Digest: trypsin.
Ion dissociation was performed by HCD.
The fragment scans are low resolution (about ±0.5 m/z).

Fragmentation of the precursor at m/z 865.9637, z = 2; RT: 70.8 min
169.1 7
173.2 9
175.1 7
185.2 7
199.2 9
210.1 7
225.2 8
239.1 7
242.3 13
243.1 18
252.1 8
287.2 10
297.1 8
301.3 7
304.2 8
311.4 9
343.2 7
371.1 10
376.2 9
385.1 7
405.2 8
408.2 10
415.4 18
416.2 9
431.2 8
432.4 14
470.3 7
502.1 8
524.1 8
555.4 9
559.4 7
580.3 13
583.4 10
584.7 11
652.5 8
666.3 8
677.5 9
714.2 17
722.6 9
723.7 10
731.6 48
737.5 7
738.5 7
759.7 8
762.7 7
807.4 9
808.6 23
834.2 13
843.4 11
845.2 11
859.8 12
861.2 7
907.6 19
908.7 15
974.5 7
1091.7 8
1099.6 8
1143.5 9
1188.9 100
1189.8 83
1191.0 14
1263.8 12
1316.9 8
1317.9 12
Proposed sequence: TANQQPALVAASVAAYR
Confidence: 0.99
Modified residues: none
Chemical formula: C75H123N23O24
Mass error: +1.0 ppm
Explained intensity: 35%
Bond coverage: 8 of 16
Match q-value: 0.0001
Precursor neutral mass: 1729.913 Da
Interpreted peaks:
- y7, 737.5
- y8, 808.6
- y9, 907.6
- y11, 1091.7
- y12, 1188.9
- y13, 1316.9
- b2, 173.2
- b3, 287.2
- b4, 415.4
- y10-H2O 2+, 502.1
- y12 M+1, 1189.8